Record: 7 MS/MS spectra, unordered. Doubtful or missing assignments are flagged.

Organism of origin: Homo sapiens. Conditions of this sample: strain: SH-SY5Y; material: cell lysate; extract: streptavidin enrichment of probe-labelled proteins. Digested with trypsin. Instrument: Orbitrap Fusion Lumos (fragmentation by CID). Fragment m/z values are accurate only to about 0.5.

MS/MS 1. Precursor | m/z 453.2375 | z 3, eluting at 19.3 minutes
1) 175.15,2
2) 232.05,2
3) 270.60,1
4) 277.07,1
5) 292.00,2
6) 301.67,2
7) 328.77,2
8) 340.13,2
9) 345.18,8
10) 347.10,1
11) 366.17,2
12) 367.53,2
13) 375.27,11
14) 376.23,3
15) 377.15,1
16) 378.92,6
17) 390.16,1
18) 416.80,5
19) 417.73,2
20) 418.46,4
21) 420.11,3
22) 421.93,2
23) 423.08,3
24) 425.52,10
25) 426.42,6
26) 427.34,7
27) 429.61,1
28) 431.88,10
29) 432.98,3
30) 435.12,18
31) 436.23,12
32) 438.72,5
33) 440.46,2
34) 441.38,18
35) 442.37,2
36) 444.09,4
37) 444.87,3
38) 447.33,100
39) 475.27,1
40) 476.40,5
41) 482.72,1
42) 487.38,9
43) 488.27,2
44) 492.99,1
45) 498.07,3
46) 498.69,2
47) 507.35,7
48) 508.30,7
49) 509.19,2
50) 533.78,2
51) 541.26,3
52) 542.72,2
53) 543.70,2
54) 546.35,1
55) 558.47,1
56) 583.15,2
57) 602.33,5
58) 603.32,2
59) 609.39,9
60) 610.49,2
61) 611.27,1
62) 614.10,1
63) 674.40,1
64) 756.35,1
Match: K[TMT6plex]EDM[Oxidation]TYAVR (confidence 0.75); or [TMT6plex]-KEDM[Oxidation]TYAVR (confidence 0.10)
Taxon: Homo sapiens
Identified fragments, assuming the first:
1) 175.15,2 (?)
2) 232.05,2 (?)
3) 270.60,1 (?)
4) 277.07,1 (?)
5) 292.00,2 (?)
6) 301.67,2 (b3^2)
7) 328.77,2 (?)
8) 340.13,2 (?)
9) 345.18,8 (y3)
10) 347.10,1 (?)
11) 366.17,2 (?)
12) 367.53,2 (?)
13) 375.27,11 (b4^2)
14) 376.23,3 (?)
15) 377.15,1 (?)
16) 378.92,6 (y6^2)
17) 390.16,1 (?)
18) 416.80,5 (?)
19) 417.73,2 (?)
20) 418.46,4 (?)
21) 420.11,3 (?)
22) 421.93,2 (?)
23) 423.08,3 (?)
24) 425.52,10 (b5^2)
25) 426.42,6 (?)
26) 427.34,7 (?)
27) 429.61,1 (?)
28) 431.88,10 (?)
29) 432.98,3 (?)
30) 435.12,18 (?)
31) 436.23,12 (?)
32) 438.72,5 (?)
33) 440.46,2 (?)
34) 441.38,18 (?)
35) 442.37,2 (?)
36) 444.09,4 (?)
37) 444.87,3 (?)
38) 447.33,100 (precursor-18^3)
39) 475.27,1 (?)
40) 476.40,5 (?)
41) 482.72,1 (?)
42) 487.38,9 (b2)
43) 488.27,2 (b2 13C)
44) 492.99,1 (?)
45) 498.07,3 (?)
46) 498.69,2 (?)
47) 507.35,7 (b6^2)
48) 508.30,7 (y4)
49) 509.19,2 (y4 13C)
50) 533.78,2 (?)
51) 541.26,3 (?)
52) 542.72,2 (?)
53) 543.70,2 (?)
54) 546.35,1 (?)
55) 558.47,1 (?)
56) 583.15,2 (?)
57) 602.33,5 (b3)
58) 603.32,2 (b3 13C)
59) 609.39,9 (y5)
60) 610.49,2 (y5 13C)
61) 611.27,1 (?)
62) 614.10,1 (?)
63) 674.40,1 (?)
64) 756.35,1 (?)

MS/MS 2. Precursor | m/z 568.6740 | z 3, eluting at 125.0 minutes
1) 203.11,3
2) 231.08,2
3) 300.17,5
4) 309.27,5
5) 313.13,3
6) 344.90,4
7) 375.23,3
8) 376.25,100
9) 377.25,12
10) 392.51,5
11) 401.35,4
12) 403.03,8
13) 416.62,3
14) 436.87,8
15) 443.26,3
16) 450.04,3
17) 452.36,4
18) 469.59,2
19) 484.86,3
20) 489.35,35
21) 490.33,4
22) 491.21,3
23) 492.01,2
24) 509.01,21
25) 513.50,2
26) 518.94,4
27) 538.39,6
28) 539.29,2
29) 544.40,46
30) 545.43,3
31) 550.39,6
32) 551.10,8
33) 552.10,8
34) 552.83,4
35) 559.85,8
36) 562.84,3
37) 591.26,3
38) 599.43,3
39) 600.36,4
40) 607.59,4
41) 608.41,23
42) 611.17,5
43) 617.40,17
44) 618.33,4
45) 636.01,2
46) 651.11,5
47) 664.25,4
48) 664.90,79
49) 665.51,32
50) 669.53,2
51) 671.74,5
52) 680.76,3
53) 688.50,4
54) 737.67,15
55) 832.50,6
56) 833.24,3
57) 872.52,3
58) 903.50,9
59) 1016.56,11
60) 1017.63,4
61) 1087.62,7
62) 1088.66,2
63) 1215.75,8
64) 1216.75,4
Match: MVFINNIALAQIK[TMT6plex] (confidence 0.99)
Backbone bonds with an ion: 9 of 12; Taxon: Homo sapiens; Order not shown by the fragments: M1-V2, F3-I4, N6-I7
Identified fragments:
1) 203.11,3 (a2)
2) 231.08,2 (b2)
3) 300.17,5 (?)
4) 309.27,5 (y3^2)
5) 313.13,3 (?)
6) 344.90,4 (?)
7) 375.23,3 (?)
8) 376.25,100 (y1)
9) 377.25,12 (y1 13C)
10) 392.51,5 (?)
11) 401.35,4 (?)
12) 403.03,8 (?)
13) 416.62,3 (?)
14) 436.87,8 (y6^2)
15) 443.26,3 (?)
16) 450.04,3 (?)
17) 452.36,4 (b8^2)
18) 469.59,2 (?)
19) 484.86,3 (?)
20) 489.35,35 (y2)
21) 490.33,4 (y2 13C)
22) 491.21,3 (?)
23) 492.01,2 (?)
24) 509.01,21 (b9^2)
25) 513.50,2 (?)
26) 518.94,4 (?)
27) 538.39,6 (?)
28) 539.29,2 (?)
29) 544.40,46 (b10^2)
30) 545.43,3 (?)
31) 550.39,6 (y8^2)
32) 551.10,8 (?)
33) 552.10,8 (?)
34) 552.83,4 (?)
35) 559.85,8 (?)
36) 562.84,3 (?)
37) 591.26,3 (?)
38) 599.43,3 (?)
39) 600.36,4 (y3-17)
40) 607.59,4 (y9^2)
41) 608.41,23 (b11^2)
42) 611.17,5 (?)
43) 617.40,17 (y3)
44) 618.33,4 (y3 13C)
45) 636.01,2 (?)
46) 651.11,5 (?)
47) 664.25,4 (?)
48) 664.90,79 (b12^2)
49) 665.51,32 (?)
50) 669.53,2 (?)
51) 671.74,5 (?)
52) 680.76,3 (?)
53) 688.50,4 (y4)
54) 737.67,15 (y11^2)
55) 832.50,6 (b7)
56) 833.24,3 (?)
57) 872.52,3 (y6)
58) 903.50,9 (b8)
59) 1016.56,11 (b9)
60) 1017.63,4 (b9 13C)
61) 1087.62,7 (b10)
62) 1088.66,2 (b10 13C)
63) 1215.75,8 (b11)
64) 1216.75,4 (b11 13C)

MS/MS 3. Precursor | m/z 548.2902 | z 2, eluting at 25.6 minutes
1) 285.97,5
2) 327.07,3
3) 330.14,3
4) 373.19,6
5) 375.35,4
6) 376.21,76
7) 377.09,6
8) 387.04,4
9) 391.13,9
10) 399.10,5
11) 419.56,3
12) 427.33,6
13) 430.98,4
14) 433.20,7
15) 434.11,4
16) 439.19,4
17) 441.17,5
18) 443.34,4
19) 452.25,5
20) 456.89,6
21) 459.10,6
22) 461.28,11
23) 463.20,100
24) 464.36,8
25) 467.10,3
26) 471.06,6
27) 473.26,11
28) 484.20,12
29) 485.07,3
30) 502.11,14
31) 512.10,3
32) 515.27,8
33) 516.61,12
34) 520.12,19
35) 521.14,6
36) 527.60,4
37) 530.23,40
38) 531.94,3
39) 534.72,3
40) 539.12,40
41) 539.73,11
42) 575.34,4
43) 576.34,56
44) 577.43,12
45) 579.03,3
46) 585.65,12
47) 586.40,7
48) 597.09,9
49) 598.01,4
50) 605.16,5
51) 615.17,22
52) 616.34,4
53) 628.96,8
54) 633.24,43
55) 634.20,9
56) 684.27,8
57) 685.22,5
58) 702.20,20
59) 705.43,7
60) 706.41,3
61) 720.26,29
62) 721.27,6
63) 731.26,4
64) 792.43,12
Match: SSESELSK[TMT6plex] (confidence 0.99)
Backbone bonds with an ion: 6 of 7; Taxon: Homo sapiens; Order not shown by the fragments: none
Identified fragments:
1) 285.97,5 (b3-18)
2) 327.07,3 (?)
3) 330.14,3 (?)
4) 373.19,6 (b4-18)
5) 375.35,4 (?)
6) 376.21,76 (y1)
7) 377.09,6 (y1 13C)
8) 387.04,4 (?)
9) 391.13,9 (b4)
10) 399.10,5 (?)
11) 419.56,3 (?)
12) 427.33,6 (?)
13) 430.98,4 (?)
14) 433.20,7 (?)
15) 434.11,4 (?)
16) 439.19,4 (?)
17) 441.17,5 (?)
18) 443.34,4 (?)
19) 452.25,5 (?)
20) 456.89,6 (?)
21) 459.10,6 (?)
22) 461.28,11 (y6^2)
23) 463.20,100 (y2)
24) 464.36,8 (y2 13C)
25) 467.10,3 (?)
26) 471.06,6 (?)
27) 473.26,11 (?)
28) 484.20,12 (?)
29) 485.07,3 (?)
30) 502.11,14 (b5-18)
31) 512.10,3 (?)
32) 515.27,8 (?)
33) 516.61,12 (?)
34) 520.12,19 (b5)
35) 521.14,6 (b5 13C)
36) 527.60,4 (?)
37) 530.23,40 (?)
38) 531.94,3 (?)
39) 534.72,3 (?)
40) 539.12,40 (precursor-18^2)
41) 539.73,11 (?)
42) 575.34,4 (?)
43) 576.34,56 (y3)
44) 577.43,12 (y3 13C)
45) 579.03,3 (?)
46) 585.65,12 (?)
47) 586.40,7 (?)
48) 597.09,9 (?)
49) 598.01,4 (?)
50) 605.16,5 (?)
51) 615.17,22 (b6-18)
52) 616.34,4 (b6-18 13C)
53) 628.96,8 (?)
54) 633.24,43 (b6)
55) 634.20,9 (b6 13C)
56) 684.27,8 (?)
57) 685.22,5 (?)
58) 702.20,20 (b7-18)
59) 705.43,7 (y4)
60) 706.41,3 (y4 13C)
61) 720.26,29 (b7)
62) 721.27,6 (b7 13C)
63) 731.26,4 (?)
64) 792.43,12 (y5)

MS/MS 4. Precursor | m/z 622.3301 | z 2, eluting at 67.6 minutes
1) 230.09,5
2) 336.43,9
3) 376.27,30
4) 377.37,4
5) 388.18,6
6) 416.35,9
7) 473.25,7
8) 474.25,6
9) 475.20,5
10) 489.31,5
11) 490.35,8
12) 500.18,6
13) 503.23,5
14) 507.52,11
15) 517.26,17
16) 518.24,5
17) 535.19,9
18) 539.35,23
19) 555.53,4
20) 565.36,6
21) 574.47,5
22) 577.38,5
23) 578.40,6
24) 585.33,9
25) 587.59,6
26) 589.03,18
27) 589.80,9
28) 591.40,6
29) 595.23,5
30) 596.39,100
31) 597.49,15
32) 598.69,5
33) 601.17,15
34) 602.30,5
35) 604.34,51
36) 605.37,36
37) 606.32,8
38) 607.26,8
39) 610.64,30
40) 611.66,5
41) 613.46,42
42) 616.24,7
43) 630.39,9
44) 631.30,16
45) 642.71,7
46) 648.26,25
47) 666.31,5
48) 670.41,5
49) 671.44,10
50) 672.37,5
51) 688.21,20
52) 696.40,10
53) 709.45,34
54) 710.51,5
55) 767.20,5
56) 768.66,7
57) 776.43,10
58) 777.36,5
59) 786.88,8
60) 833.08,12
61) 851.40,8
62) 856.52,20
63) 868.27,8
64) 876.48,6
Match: NDGTFIGYK[TMT6plex] (confidence 0.99)
Backbone bonds with an ion: 7 of 8; Taxon: Homo sapiens; Order not shown by the fragments: G3-T4
Identified fragments:
1) 230.09,5 (b2)
2) 336.43,9 (?)
3) 376.27,30 (y1)
4) 377.37,4 (y1 13C)
5) 388.18,6 (b4)
6) 416.35,9 (?)
7) 473.25,7 (?)
8) 474.25,6 (?)
9) 475.20,5 (?)
10) 489.31,5 (?)
11) 490.35,8 (?)
12) 500.18,6 (?)
13) 503.23,5 (?)
14) 507.52,11 (?)
15) 517.26,17 (b5-18)
16) 518.24,5 (?)
17) 535.19,9 (b5)
18) 539.35,23 (y2)
19) 555.53,4 (?)
20) 565.36,6 (y8^2)
21) 574.47,5 (?)
22) 577.38,5 (?)
23) 578.40,6 (y3-18)
24) 585.33,9 (?)
25) 587.59,6 (?)
26) 589.03,18 (?)
27) 589.80,9 (?)
28) 591.40,6 (?)
29) 595.23,5 (?)
30) 596.39,100 (y3)
31) 597.49,15 (y3 13C)
32) 598.69,5 (?)
33) 601.17,15 (?)
34) 602.30,5 (?)
35) 604.34,51 (?)
36) 605.37,36 (?)
37) 606.32,8 (?)
38) 607.26,8 (?)
39) 610.64,30 (?)
40) 611.66,5 (?)
41) 613.46,42 (precursor-18^2)
42) 616.24,7 (?)
43) 630.39,9 (b6-18)
44) 631.30,16 (b6-17)
45) 642.71,7 (?)
46) 648.26,25 (b6)
47) 666.31,5 (?)
48) 670.41,5 (?)
49) 671.44,10 (?)
50) 672.37,5 (?)
51) 688.21,20 (b7-17)
52) 696.40,10 (?)
53) 709.45,34 (y4)
54) 710.51,5 (y4 13C)
55) 767.20,5 (?)
56) 768.66,7 (?)
57) 776.43,10 (?)
58) 777.36,5 (?)
59) 786.88,8 (?)
60) 833.08,12 (?)
61) 851.40,8 (b8-17)
62) 856.52,20 (y5)
63) 868.27,8 (b8)
64) 876.48,6 (?)

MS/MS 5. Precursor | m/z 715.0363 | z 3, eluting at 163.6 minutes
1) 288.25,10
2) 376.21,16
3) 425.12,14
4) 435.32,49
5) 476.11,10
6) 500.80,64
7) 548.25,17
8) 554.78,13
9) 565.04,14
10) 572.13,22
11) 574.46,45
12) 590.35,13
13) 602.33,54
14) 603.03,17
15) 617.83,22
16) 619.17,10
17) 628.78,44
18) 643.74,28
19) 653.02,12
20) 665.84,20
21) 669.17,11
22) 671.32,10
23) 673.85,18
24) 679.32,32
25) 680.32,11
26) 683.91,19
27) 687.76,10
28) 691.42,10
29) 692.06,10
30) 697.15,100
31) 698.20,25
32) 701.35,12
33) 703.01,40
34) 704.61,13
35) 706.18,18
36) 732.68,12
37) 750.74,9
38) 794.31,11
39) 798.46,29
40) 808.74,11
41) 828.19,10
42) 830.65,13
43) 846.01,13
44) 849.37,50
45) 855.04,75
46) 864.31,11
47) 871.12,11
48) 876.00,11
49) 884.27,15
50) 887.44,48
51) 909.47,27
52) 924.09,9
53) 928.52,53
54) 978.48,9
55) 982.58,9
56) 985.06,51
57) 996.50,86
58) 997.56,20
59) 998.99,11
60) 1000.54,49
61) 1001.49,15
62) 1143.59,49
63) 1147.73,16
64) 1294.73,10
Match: [TMT6plex]-ESGVIN[Deamidated]GLFSDDMLFLR (confidence 0.98)
Backbone bonds with an ion: 12 of 16; Taxon: Homo sapiens; Order not shown by the fragments: E1-S2, G3-V4, I5-G7
Identified fragments:
1) 288.25,10 (y2)
2) 376.21,16 (?)
3) 425.12,14 (?)
4) 435.32,49 (y3)
5) 476.11,10 (?)
6) 500.80,64 (b8^2)
7) 548.25,17 (y4)
8) 554.78,13 (?)
9) 565.04,14 (?)
10) 572.13,22 (?)
11) 574.46,45 (b9^2)
12) 590.35,13 (?)
13) 602.33,54 (b4)
14) 603.03,17 (?)
15) 617.83,22 (b10^2)
16) 619.17,10 (?)
17) 628.78,44 (y10^2)
18) 643.74,28 (?)
19) 653.02,12 (?)
20) 665.84,20 (?)
21) 669.17,11 (?)
22) 671.32,10 (?)
23) 673.85,18 (?)
24) 679.32,32 (y5)
25) 680.32,11 (y5 13C)
26) 683.91,19 (?)
27) 687.76,10 (?)
28) 691.42,10 (?)
29) 692.06,10 (?)
30) 697.15,100 (?)
31) 698.20,25 (?)
32) 701.35,12 (?)
33) 703.01,40 (?)
34) 704.61,13 (?)
35) 706.18,18 (?)
36) 732.68,12 (?)
37) 750.74,9 (?)
38) 794.31,11 (y6)
39) 798.46,29 (b13^2)
40) 808.74,11 (?)
41) 828.19,10 (?)
42) 830.65,13 (?)
43) 846.01,13 (b14-18^2)
44) 849.37,50 (y15^2)
45) 855.04,75 (b14^2)
46) 864.31,11 (?)
47) 871.12,11 (?)
48) 876.00,11 (?)
49) 884.27,15 (?)
50) 887.44,48 (b7)
51) 909.47,27 (y7)
52) 924.09,9 (?)
53) 928.52,53 (b15^2)
54) 978.48,9 (y8-18)
55) 982.58,9 (b8-18)
56) 985.06,51 (b16^2)
57) 996.50,86 (y8)
58) 997.56,20 (y8 13C)
59) 998.99,11 (?)
60) 1000.54,49 (b8)
61) 1001.49,15 (b8 13C)
62) 1143.59,49 (y9)
63) 1147.73,16 (b9)
64) 1294.73,10 (?)

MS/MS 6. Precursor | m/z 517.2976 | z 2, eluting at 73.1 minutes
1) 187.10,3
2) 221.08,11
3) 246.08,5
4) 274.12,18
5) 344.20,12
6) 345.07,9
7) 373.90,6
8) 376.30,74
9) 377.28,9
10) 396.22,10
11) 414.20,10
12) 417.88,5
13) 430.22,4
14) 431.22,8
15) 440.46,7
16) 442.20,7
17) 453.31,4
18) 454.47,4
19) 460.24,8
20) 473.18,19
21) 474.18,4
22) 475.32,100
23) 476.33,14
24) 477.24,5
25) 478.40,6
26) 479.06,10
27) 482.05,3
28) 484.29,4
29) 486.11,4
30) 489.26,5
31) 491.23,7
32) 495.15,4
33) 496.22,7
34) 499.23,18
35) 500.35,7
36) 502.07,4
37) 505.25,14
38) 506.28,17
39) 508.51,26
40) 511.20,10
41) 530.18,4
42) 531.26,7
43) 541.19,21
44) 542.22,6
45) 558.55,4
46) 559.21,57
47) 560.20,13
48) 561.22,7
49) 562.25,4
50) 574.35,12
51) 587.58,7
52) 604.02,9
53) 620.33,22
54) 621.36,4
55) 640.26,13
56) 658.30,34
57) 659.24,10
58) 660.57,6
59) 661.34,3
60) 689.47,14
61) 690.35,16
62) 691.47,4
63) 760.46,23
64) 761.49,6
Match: SWADVVK[TMT6plex] (confidence 0.99)
Backbone bonds with an ion: 5 of 6; Taxon: Homo sapiens; Order not shown by the fragments: S1-W2
Identified fragments:
1) 187.10,3 (?)
2) 221.08,11 (?)
3) 246.08,5 (a2)
4) 274.12,18 (b2)
5) 344.20,12 (?)
6) 345.07,9 (?)
7) 373.90,6 (?)
8) 376.30,74 (y1)
9) 377.28,9 (y1 13C)
10) 396.22,10 (?)
11) 414.20,10 (?)
12) 417.88,5 (?)
13) 430.22,4 (?)
14) 431.22,8 (?)
15) 440.46,7 (?)
16) 442.20,7 (b4-18)
17) 453.31,4 (?)
18) 454.47,4 (?)
19) 460.24,8 (b4)
20) 473.18,19 (?)
21) 474.18,4 (?)
22) 475.32,100 (y2)
23) 476.33,14 (y2 13C)
24) 477.24,5 (?)
25) 478.40,6 (?)
26) 479.06,10 (?)
27) 482.05,3 (?)
28) 484.29,4 (?)
29) 486.11,4 (?)
30) 489.26,5 (?)
31) 491.23,7 (?)
32) 495.15,4 (?)
33) 496.22,7 (?)
34) 499.23,18 (?)
35) 500.35,7 (?)
36) 502.07,4 (?)
37) 505.25,14 (?)
38) 506.28,17 (?)
39) 508.51,26 (precursor-18^2)
40) 511.20,10 (?)
41) 530.18,4 (?)
42) 531.26,7 (a5)
43) 541.19,21 (b5-18)
44) 542.22,6 (b5-18 13C)
45) 558.55,4 (?)
46) 559.21,57 (b5)
47) 560.20,13 (b5 13C)
48) 561.22,7 (?)
49) 562.25,4 (?)
50) 574.35,12 (y3)
51) 587.58,7 (?)
52) 604.02,9 (?)
53) 620.33,22 (?)
54) 621.36,4 (?)
55) 640.26,13 (b6-18)
56) 658.30,34 (b6)
57) 659.24,10 (b6 13C)
58) 660.57,6 (?)
59) 661.34,3 (?)
60) 689.47,14 (y4)
61) 690.35,16 (?)
62) 691.47,4 (?)
63) 760.46,23 (y5)
64) 761.49,6 (y5 13C)

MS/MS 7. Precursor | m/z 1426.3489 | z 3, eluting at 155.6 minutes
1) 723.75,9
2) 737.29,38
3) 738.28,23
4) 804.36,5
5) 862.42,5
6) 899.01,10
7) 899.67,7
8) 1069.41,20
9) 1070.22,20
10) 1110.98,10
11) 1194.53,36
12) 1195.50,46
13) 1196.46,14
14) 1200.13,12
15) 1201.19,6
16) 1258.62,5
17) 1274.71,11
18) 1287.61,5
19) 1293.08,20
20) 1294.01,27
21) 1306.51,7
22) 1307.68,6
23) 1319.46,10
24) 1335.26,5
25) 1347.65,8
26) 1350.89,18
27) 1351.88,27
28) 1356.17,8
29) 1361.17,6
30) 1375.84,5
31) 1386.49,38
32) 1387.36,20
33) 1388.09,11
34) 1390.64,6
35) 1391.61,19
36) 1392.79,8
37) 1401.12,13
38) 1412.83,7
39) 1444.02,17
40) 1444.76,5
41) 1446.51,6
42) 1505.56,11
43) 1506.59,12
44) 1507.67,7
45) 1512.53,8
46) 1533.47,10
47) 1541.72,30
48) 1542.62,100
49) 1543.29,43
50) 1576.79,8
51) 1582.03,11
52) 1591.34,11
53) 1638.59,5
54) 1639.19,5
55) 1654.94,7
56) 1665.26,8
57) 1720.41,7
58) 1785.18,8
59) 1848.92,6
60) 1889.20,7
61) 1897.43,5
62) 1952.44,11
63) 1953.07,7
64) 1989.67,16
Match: [TMT6plex]-APPPVFYN[Deamidated]K[TMT6plex]PPEIDITC[Carbamidomethyl]WDADPVPEEEEGFEGGD at M+1 (confidence 0.85)
Backbone bonds with an ion: 10 of 33; Taxon: Homo sapiens; Order not shown by the fragments: A1-Y7, N8-K9, P10-E12, I13-C17, P22-V23, P24-E25, E26-D34
Identified fragments:
1) 723.75,9 (?)
2) 737.29,38 (b9^2)
3) 738.28,23 (?)
4) 804.36,5 (?)
5) 862.42,5 (?)
6) 899.01,10 (b12^2)
7) 899.67,7 (?)
8) 1069.41,20 (?)
9) 1070.22,20 (?)
10) 1110.98,10 (?)
11) 1194.53,36 (y11)
12) 1195.50,46 (?)
13) 1196.46,14 (?)
14) 1200.13,12 (b17^2)
15) 1201.19,6 (?)
16) 1258.62,5 (?)
17) 1274.71,11 (?)
18) 1287.61,5 (?)
19) 1293.08,20 (b18^2)
20) 1294.01,27 (?)
21) 1306.51,7 (?)
22) 1307.68,6 (?)
23) 1319.46,10 (?)
24) 1335.26,5 (?)
25) 1347.65,8 (?)
26) 1350.89,18 (b19^2)
27) 1351.88,27 (?)
28) 1356.17,8 (?)
29) 1361.17,6 (?)
30) 1375.84,5 (?)
31) 1386.49,38 (b20^2)
32) 1387.36,20 (?)
33) 1388.09,11 (?)
34) 1390.64,6 (y13)
35) 1391.61,19 (?)
36) 1392.79,8 (?)
37) 1401.12,13 (?)
38) 1412.83,7 (?)
39) 1444.02,17 (b21^2)
40) 1444.76,5 (?)
41) 1446.51,6 (?)
42) 1505.56,11 (y14)
43) 1506.59,12 (y14 13C)
44) 1507.67,7 (?)
45) 1512.53,8 (?)
46) 1533.47,10 (?)
47) 1541.72,30 (b23^2)
48) 1542.62,100 (?)
49) 1543.29,43 (?)
50) 1576.79,8 (y15)
51) 1582.03,11 (?)
52) 1591.34,11 (?)
53) 1638.59,5 (y27^2)
54) 1639.19,5 (?)
55) 1654.94,7 (b25^2)
56) 1665.26,8 (?)
57) 1720.41,7 (?)
58) 1785.18,8 (?)
59) 1848.92,6 (?)
60) 1889.20,7 (?)
61) 1897.43,5 (?)
62) 1952.44,11 (?)
63) 1953.07,7 (?)
64) 1989.67,16 (?)